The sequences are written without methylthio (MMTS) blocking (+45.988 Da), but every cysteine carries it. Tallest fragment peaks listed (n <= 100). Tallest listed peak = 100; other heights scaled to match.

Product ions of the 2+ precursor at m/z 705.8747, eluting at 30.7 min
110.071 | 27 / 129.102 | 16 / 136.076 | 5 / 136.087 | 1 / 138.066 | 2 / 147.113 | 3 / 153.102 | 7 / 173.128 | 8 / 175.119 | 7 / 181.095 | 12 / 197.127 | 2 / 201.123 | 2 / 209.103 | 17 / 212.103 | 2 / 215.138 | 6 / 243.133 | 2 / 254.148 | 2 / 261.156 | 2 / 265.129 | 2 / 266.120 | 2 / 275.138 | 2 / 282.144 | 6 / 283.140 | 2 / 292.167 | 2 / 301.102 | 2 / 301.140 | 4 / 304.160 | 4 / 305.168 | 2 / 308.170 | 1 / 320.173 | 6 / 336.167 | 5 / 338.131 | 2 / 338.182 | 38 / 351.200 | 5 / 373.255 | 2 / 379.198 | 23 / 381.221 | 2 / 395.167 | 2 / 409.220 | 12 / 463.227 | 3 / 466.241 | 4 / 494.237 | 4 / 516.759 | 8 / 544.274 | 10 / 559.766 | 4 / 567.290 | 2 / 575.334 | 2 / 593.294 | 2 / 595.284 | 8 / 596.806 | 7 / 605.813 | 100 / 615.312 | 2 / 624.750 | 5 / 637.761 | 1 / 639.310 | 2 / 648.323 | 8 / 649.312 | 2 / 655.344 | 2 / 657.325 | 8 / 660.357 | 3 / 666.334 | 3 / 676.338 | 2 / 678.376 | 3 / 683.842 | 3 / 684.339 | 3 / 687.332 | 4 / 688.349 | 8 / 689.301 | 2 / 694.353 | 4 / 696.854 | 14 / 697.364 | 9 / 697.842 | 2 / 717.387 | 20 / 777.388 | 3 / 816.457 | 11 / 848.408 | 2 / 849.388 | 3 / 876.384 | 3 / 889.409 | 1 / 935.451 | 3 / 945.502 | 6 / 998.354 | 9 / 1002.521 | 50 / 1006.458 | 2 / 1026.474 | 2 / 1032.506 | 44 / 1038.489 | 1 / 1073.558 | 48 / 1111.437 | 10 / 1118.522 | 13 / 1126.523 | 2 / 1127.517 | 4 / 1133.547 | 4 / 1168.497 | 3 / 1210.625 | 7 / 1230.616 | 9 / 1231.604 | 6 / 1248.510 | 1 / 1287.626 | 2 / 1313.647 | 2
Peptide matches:
  TVHAGEVGSAEVVR: 99%
Formula: C59H99N19O21
Monoisotopic mass: 1409.7263 Da
Mass error: +6.1 ppm
Explained intensity: 53%
Bonds covered: 10 of 13
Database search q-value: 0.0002
Taxon: Rattus norvegicus
Measured neutral mass: 1409.735 Da
Stretches of unproven order: S9-E11
Fragment matches:
m/z 175.119: y1
m/z 373.255: y3
m/z 660.357: y6
m/z 717.387: y7
m/z 816.457: y8
m/z 945.502: y9
m/z 1002.521: y10
m/z 1073.558: y11
m/z 1210.625: y12
m/z 605.813: y12²⁺
m/z 655.344: y13²⁺
m/z 201.123: b2
m/z 338.182: b3
m/z 409.220: b4
m/z 466.241: b5
m/z 595.284: b6
m/z 694.353: b7
m/z 1038.489: b11
m/z 596.806: y12-H2O²⁺
m/z 320.173: b3-H2O
m/z 676.338: b7-H2O
m/z 173.128: a2
m/z 567.290: a6
m/z 697.364: prec-NH3²⁺
m/z 209.103: internal HA
m/z 308.170: internal VHA
m/z 395.167: internal HAGE
m/z 110.071: imm(H)

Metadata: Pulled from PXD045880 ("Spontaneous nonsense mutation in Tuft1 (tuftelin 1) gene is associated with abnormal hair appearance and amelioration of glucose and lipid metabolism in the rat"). Sample from Rattus norvegicus. Recorded for this sample: strain: BXH6 recombinant inbred; material: liver; genotype: Tuft1 nonsense mutant. Enzyme used for proteolysis: trypsin. Fragmentation was carried out by HCD, with Orbitrap Exploris 480 as the instrument.